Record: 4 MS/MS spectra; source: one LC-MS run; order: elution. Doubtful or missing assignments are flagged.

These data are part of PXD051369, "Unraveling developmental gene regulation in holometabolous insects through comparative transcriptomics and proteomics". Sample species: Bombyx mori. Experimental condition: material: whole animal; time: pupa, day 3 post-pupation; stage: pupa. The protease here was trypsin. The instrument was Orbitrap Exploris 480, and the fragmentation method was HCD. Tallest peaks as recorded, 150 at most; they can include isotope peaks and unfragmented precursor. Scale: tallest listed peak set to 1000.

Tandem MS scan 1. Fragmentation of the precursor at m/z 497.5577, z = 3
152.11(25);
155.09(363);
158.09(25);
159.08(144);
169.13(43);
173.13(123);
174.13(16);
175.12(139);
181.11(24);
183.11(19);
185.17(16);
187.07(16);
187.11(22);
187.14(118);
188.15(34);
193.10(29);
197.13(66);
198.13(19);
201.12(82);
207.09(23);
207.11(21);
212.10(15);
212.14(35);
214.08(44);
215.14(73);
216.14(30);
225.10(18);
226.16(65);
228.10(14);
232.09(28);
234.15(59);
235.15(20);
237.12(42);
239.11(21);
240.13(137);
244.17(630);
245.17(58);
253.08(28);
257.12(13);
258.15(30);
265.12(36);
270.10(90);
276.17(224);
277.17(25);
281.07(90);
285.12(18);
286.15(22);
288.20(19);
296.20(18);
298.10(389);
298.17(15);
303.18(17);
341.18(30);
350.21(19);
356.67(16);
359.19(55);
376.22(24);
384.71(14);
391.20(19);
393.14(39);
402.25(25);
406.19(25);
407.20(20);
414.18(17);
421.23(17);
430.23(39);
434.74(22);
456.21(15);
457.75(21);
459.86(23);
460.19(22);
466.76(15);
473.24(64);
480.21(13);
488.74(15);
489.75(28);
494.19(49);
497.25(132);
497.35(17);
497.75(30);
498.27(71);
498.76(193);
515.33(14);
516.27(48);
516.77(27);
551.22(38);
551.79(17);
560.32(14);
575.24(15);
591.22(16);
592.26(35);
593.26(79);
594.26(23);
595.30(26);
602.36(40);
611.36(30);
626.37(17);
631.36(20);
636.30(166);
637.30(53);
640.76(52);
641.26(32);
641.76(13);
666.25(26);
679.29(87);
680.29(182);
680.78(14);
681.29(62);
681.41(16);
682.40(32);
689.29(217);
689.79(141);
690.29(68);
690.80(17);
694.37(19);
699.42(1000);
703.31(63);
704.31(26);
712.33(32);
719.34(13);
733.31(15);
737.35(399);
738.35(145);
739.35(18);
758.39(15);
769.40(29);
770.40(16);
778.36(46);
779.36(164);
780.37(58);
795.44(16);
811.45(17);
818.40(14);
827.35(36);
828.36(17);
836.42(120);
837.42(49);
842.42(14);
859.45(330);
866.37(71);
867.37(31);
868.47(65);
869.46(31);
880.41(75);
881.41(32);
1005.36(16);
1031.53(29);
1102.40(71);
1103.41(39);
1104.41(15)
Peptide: IPVRDEN(+0.98)DC(+57.02)DTR (85%) or something unlisted (15%)
Monoisotopic mass: 1489.6467 Da
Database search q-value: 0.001
Peak assignments: 158.09 [y1-NH3]; 175.12 [y1]; 276.17 [y2]; 277.17 [y2 13C]; 391.20 [y3]; 459.86 [y11+++]; 460.19 [y11+++ 13C]; 551.22 [y4]; 591.22 [y9++]; 640.76 [y10++]; 641.26 [y10++ 13C]; 641.76 [y10++ 13C2]; 666.25 [y5]; 680.78 [y11-NH3++]; 689.29 [y11++]; 689.79 [y11++ 13C]; 690.29 [y11++ 13C2]; 690.80 [y11++ 13C3]

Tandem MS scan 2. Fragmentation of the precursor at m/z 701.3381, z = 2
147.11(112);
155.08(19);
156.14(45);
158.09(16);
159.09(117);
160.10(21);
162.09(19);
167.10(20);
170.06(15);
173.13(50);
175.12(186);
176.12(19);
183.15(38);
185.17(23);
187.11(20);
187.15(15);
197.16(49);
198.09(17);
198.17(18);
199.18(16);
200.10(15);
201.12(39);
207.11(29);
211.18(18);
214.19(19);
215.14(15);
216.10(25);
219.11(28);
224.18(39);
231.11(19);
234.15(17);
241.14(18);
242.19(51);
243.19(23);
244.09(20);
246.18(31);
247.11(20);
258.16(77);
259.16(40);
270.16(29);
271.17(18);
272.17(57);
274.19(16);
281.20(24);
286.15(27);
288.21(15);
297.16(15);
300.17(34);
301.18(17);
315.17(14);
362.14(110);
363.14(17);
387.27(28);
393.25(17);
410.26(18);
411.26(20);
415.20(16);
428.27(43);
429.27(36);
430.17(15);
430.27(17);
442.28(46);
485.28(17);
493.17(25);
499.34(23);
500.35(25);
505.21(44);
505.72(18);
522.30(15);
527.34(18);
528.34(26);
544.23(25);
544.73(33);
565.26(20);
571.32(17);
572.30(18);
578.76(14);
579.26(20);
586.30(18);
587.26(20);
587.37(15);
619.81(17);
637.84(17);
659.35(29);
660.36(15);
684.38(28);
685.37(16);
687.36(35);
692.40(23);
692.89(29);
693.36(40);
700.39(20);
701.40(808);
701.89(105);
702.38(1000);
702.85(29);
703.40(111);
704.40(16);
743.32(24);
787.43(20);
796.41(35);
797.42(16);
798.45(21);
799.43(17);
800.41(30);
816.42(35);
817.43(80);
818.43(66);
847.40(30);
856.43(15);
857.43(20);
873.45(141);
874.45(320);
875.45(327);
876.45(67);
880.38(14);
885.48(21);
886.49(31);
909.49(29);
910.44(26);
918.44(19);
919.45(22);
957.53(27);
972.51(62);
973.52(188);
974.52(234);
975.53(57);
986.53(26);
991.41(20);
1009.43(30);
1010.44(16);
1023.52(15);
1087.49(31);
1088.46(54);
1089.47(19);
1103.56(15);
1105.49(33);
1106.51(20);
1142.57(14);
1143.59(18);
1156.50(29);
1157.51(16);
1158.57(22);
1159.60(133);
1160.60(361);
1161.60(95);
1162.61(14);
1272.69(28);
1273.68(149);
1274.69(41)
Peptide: unknown

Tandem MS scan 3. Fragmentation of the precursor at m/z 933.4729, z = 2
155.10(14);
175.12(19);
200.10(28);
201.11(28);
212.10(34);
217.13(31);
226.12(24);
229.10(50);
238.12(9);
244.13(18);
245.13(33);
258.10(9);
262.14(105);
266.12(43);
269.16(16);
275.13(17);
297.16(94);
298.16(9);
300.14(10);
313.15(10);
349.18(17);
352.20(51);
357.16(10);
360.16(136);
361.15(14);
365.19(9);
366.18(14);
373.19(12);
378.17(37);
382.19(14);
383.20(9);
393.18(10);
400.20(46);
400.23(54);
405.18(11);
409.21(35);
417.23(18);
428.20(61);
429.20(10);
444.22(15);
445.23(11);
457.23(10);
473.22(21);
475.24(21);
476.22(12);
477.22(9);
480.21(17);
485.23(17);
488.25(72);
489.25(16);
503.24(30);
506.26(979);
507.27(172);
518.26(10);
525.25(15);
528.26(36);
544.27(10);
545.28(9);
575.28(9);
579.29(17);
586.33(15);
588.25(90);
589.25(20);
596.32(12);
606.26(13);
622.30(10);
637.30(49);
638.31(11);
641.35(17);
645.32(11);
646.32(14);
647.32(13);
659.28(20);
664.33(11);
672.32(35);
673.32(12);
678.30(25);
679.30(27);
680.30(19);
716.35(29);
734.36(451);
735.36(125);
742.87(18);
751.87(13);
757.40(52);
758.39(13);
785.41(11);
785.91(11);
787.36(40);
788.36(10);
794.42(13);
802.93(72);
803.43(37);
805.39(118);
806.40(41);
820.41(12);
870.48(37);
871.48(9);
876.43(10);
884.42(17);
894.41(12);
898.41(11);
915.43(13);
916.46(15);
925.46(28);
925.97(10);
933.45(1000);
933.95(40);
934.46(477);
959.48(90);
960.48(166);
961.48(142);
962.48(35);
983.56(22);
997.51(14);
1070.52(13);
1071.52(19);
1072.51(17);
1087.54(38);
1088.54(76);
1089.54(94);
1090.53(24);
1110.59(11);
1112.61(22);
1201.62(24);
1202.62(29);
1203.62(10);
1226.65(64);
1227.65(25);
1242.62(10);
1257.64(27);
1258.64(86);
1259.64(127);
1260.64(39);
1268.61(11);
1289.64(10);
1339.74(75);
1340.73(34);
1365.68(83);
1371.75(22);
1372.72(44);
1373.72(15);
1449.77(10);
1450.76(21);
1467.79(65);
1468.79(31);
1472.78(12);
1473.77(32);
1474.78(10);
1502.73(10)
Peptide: ASAYTLGIQPAISC(+57.02)QQR as its M+2 isotope (50%) or something unlisted (50%)
Peak assignments: 175.12 [y1]; 212.10 [b3-H2O]; 365.19 [a4]; 393.18 [b4]; 476.22 [b5-H2O]; 544.27 [y9++]; 646.32 [b7-H2O]; 647.32 [b7-H2O 13C]; 664.33 [b7]; 678.30 [y5]; 679.30 [y5 13C]; 959.48 [y8]; 960.48 [y8 13C]; 961.48 [y8 13C2]; 962.48 [y8 13C3]; 1087.54 [y9]; 1088.54 [y9 13C]; 1089.54 [y9 13C2]; 1090.53 [y9 13C3]; 1257.64 [y11]; 1258.64 [y11 13C]; 1259.64 [y11 13C2]; 1260.64 [y11 13C3]

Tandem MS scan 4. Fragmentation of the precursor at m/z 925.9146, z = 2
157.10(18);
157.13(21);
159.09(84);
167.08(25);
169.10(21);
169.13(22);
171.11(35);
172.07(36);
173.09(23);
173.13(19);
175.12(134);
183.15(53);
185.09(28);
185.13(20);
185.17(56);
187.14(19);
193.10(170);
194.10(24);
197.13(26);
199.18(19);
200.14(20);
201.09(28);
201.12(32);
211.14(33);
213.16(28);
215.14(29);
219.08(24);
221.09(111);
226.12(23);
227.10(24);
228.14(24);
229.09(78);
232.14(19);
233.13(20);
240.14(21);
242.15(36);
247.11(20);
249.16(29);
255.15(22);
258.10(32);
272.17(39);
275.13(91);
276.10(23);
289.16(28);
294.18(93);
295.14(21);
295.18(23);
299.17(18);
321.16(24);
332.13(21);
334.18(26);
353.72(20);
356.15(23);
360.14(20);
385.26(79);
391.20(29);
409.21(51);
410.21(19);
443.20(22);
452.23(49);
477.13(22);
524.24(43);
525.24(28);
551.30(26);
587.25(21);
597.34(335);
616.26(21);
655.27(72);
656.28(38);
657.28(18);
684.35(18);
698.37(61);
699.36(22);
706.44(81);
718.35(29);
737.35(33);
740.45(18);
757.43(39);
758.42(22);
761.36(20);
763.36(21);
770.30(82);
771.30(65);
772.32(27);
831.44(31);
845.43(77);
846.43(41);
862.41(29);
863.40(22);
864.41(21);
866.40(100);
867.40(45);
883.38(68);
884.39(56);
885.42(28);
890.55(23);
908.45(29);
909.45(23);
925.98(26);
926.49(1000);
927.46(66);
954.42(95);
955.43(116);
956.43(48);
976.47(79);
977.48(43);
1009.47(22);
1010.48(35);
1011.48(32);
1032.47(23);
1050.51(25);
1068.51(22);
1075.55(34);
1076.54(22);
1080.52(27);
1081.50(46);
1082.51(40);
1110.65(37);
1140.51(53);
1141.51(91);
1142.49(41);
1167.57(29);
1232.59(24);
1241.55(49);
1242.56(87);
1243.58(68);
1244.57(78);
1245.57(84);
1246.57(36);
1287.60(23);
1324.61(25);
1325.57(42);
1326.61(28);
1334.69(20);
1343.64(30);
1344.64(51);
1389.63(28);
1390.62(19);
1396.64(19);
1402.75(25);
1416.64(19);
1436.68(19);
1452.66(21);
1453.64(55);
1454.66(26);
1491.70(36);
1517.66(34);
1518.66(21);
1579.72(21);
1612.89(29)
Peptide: GYLGAM(+15.99)TWAIDMDDFK as its M+1 isotope (99%)
Monoisotopic mass: 1848.8063 Da
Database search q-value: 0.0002
Peak assignments: 159.09 [imm W]; 193.10 [a2]; 194.10 [a2 13C]; 221.09 [b2]; 242.15 [internal LGA]; 276.10 [internal GAM(+15.99)]; 294.18 [y2]; 295.18 [y2 13C]; 334.18 [b3]; 391.20 [b4]; 409.21 [y3]; 410.21 [y3 13C]; 477.13 [internal DMDD]; 524.24 [y4]; 655.27 [y5]; 656.28 [y5 13C]; 657.28 [y5 13C2]; 770.30 [y6]; 771.30 [y6 13C]; 883.38 [y7]; 884.39 [y7 13C]; 954.42 [y8]; 955.43 [y8 13C]; 956.43 [y8 13C2]; 1080.52 [b10]; 1140.51 [y9]; 1141.51 [y9 13C]; 1241.55 [y10]; 1242.56 [y10 13C]